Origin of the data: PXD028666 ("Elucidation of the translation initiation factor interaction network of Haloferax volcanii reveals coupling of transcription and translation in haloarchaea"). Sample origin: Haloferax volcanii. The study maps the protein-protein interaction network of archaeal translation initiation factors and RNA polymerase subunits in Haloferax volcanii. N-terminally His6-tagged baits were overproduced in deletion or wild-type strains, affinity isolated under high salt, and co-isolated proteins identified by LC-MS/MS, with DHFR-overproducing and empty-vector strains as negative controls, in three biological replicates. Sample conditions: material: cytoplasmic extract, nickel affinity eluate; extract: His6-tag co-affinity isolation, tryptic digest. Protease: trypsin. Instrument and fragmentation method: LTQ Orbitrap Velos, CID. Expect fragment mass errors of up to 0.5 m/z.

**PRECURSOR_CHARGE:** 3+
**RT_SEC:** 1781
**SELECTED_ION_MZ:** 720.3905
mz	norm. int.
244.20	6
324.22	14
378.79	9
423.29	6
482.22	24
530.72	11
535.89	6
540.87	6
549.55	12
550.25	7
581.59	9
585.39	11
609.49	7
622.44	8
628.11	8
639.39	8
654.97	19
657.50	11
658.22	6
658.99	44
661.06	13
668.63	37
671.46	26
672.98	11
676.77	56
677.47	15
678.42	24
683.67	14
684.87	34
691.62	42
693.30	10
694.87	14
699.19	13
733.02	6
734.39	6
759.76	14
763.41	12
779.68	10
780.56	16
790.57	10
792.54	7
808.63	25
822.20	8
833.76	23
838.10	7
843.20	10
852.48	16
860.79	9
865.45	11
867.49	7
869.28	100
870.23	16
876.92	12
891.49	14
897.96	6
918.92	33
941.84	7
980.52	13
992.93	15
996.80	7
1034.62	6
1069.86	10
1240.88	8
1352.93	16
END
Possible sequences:
1) GEHVASNIPGKENIVQKNPK, 99%
Modified residues: none
Molecular formula: C93H155N29O30
Monoisotopic mass: 2158.1495 Da
Share of listed intensity explained: 35%
Bonds covered: 9 of 19
Observed mass: 2158.150 Da
Residues whose order the peaks leave open: G1-H3, S6-N7, E12-N18, P19-K20
Ion assignments: y2 244.20, b3 324.22, b4 423.29, b10^2+ 482.22, y11^2+ 628.11, y12^2+ 676.77, b7-18 677.47, b7-17 678.42, y13^2+ 733.02, b8 or y7-18 808.63, y15^2+ 833.76, y16^2+ 869.28, y17^2+ 918.92, y9 1069.86